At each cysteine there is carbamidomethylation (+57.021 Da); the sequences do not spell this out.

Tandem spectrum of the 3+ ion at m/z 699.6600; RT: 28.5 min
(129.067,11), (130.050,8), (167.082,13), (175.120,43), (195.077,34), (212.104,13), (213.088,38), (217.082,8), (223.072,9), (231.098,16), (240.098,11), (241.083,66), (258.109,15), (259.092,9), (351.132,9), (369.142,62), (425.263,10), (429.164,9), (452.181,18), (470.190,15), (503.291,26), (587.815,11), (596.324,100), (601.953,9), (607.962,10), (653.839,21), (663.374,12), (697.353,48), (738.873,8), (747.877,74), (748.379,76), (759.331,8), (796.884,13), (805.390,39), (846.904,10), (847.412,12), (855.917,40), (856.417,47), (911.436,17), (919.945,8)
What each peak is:
596.324,y10^2
748.379,y13^2 M+1
747.877,y13^2
241.083,b2-18
369.142,b3-18
697.353,y12^2
856.417,y15^2 M+1
175.120,y1
855.917,y15^2
805.390,y14^2
503.291,y8^2
653.839,y11^2
911.436,y16-17^2
231.098,a2
470.190,b4-18
258.109,internal EQ
796.884,y14-17^2
847.412,y15-18^2 M+1
240.098,internal EQ-18
587.815,y10-17^2
846.904,y15-18^2
259.092,b2
919.945,y16^2
738.873,y13-18^2
217.082,internal TD
Peptide candidates:
1. EEQTDTSDGESVTHHIRR - 99%
Modifications: none | Error: +3.0 ppm | Explained intensity: 79% | Bond coverage: 9 of 17 | Source protein: Guanine nucleotide-binding protein-like 1 (GNL1, P36915) | Protein positions: 45-62 | Organism: Homo sapiens | Measured neutral mass: 2095.958 Da

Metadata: Material from Homo sapiens was analysed. Enzyme used for proteolysis: trypsin. Fragment ions were generated by HCD.